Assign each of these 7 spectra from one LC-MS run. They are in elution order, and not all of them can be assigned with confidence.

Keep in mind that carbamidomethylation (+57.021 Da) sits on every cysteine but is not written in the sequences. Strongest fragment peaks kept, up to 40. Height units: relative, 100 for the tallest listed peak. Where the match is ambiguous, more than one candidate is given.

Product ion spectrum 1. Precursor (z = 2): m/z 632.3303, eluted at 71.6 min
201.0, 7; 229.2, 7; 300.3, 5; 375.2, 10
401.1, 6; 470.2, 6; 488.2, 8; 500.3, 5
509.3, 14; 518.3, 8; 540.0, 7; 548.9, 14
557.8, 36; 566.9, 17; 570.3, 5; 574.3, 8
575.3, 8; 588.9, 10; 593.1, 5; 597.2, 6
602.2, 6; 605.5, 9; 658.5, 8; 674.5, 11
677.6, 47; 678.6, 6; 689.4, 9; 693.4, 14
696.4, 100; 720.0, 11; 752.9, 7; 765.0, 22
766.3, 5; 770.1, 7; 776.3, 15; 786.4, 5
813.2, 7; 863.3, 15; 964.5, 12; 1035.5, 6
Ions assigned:
201.0  a2
229.2  b2
300.3  b3
375.2  y3
401.1  b4
509.3  y10-H2O^2
518.3  y10^2
557.8  b11-H2O^2
566.9  b11^2
689.4  y6
776.3  b8 or y7
863.3  y8
964.5  y9
1035.5  y10
Shortlist:
1) DLATSSNSISRL (near certain)
Chemical formula: C51H90N16O21 | Intensity explained: 32% | Protein's organism: Schizosaccharomyces pombe | Order not shown by the fragments: D1-L2, N7-I9, S10-R11

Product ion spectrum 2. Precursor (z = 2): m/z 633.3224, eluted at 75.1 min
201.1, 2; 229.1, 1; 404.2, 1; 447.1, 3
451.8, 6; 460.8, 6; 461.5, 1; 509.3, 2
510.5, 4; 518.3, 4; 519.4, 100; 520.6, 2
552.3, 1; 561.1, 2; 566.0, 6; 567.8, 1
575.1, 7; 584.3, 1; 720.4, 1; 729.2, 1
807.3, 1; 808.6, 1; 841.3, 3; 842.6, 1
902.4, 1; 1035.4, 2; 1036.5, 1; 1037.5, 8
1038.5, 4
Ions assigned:
201.1  a2
229.1  b2
447.1  y4
510.5  y9-H2O^2
518.3  b9^2
519.4  y9^2
841.3  y7
1035.4  b9
1036.5  b9 isotope
1037.5  y9
1038.5  y9 isotope
Shortlist:
1) DIPVEQHESLV (near certain)
Chemical formula: C55H88N14O20 | Intensity explained: 75% | Protein's organism: Schizosaccharomyces pombe | Order not shown by the fragments: D1-I2, P3-V4, E5-H7, E8-S9, L10-V11

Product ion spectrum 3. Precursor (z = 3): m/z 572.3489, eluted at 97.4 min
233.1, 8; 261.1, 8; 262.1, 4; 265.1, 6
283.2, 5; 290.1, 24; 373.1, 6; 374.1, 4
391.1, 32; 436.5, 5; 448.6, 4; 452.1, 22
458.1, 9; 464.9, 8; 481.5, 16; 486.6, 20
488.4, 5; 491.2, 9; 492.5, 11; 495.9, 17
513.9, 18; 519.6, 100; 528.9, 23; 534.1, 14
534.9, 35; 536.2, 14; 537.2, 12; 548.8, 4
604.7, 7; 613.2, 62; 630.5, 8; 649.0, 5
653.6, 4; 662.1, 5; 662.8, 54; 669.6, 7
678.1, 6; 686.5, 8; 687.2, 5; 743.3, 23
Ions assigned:
458.1  b12^3
491.2  y4
492.5  b9^2
495.9  b13^3
528.9  b14^3
534.1  y14^3
548.8  b10^2
613.2  b11^2
686.5  b12^2
743.3  b13^2
Shortlist:
1) DRGRISLANIKFLVL (very likely)
Chemical formula: C78H135N23O20 | Intensity explained: 28% | Protein's organism: Schizosaccharomyces pombe | Order not shown by the fragments: R2-N9

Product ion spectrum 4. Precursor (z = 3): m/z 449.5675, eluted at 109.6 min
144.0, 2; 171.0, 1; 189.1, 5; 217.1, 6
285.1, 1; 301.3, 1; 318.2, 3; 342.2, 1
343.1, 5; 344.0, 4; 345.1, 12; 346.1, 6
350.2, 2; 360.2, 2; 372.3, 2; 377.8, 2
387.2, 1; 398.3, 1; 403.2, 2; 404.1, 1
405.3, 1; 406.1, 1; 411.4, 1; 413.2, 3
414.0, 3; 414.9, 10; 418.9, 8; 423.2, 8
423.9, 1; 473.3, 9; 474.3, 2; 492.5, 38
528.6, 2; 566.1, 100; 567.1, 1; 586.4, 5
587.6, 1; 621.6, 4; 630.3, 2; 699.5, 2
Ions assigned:
189.1  a2
217.1  b2
360.2  y3
418.9  y7^2
473.3  y4
474.3  y4 isotope
492.5  y8^2
566.1  y9^2
586.4  y5
587.6  y5 isotope
630.3  b5-H2O
699.5  y6
Shortlist:
1) DTFFHILIFHG (near certain)
Chemical formula: C67H91N15O15 | Intensity explained: 68% | Protein's organism: Schizosaccharomyces pombe | Order not shown by the fragments: D1-T2, F9-G11

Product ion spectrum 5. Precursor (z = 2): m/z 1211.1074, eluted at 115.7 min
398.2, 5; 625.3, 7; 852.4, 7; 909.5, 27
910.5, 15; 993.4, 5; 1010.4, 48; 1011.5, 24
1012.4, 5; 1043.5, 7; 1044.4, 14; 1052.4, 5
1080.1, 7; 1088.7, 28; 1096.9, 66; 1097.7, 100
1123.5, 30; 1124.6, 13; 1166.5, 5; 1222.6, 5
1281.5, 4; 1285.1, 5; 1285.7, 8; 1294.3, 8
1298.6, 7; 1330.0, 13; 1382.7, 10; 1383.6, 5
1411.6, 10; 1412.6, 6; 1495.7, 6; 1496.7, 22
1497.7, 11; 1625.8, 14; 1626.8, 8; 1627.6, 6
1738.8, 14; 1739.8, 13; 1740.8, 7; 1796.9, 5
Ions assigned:
398.2  y3
625.3  y5
852.4  y7
909.5  y8
910.5  y8 isotope
993.4  y9-NH3
1010.4  y9
1011.5  y9 isotope
1096.9  y20^2
1123.5  y10
1124.6  y10 isotope
1222.6  y11
1281.5  b12-NH3
1298.6  b12
1382.7  y12
1411.6  b13
1412.6  b13 isotope
1495.7  b14-NH3
1496.7  y13
1497.7  y13 isotope
1625.8  y14
1626.8  y14 isotope
1738.8  y15
1739.8  y15 isotope
1796.9  b17
Shortlist:
1) DIPNGSVLENCVITGNLNILEH (near certain)
Chemical formula: C103H169N29O36S | Intensity explained: 63% | Protein's organism: Schizosaccharomyces pombe | Order not shown by the fragments: D1-I2, P3-V7, N16-L17, N18-I19, L20-H22

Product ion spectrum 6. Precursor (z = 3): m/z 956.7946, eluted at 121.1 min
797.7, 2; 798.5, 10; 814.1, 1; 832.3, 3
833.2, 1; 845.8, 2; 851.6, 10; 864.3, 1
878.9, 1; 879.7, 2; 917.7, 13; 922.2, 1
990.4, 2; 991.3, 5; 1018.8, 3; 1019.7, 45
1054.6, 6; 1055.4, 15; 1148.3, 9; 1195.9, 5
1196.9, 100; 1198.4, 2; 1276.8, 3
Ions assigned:
832.3  b7
833.2  b7 isotope
990.4  y17^2
1054.6  y19^2
1195.9  y21^2
Shortlist:
1) DTTCPWAGFPVDVALIECSERFGLK (toss-up)

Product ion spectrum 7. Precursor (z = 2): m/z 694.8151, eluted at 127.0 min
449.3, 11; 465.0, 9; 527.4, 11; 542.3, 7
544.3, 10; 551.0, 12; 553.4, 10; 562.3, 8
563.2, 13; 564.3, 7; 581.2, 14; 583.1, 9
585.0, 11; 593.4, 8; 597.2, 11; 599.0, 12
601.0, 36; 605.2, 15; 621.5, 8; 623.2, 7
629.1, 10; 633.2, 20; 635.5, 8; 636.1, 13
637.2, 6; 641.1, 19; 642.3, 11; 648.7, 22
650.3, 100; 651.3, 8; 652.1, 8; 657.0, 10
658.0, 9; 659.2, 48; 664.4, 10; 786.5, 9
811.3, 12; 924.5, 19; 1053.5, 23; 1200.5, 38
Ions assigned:
465.0  y4
811.3  b6
924.5  b7
1053.5  b8
1200.5  b9
Shortlist:
1) DLMCQYIEFVA (very likely)
Chemical formula: C62H93N13O19S2 | Intensity explained: 16% | Protein's organism: Schizosaccharomyces pombe | Order not shown by the fragments: D1-Y6, V10-A11

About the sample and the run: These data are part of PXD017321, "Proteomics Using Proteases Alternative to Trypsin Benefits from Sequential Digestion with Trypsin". Sample origin: Schizosaccharomyces pombe OY26. The study compares proteases alternative to trypsin (elastase, AspN, GluC, chymotrypsin, proteinase K), alone or in sequential digestion with trypsin, for protein identification and sequence coverage in fission yeast whole cell lysates. The runs deposited here are replicate digests of one lysate with AspN or GluC. Enzyme used for proteolysis: Asp-N. The measurements used LTQ Orbitrap Elite as the mass spectrometer and CID for fragmentation. Fragments were measured at unit resolution, so match them within 0.5 m/z.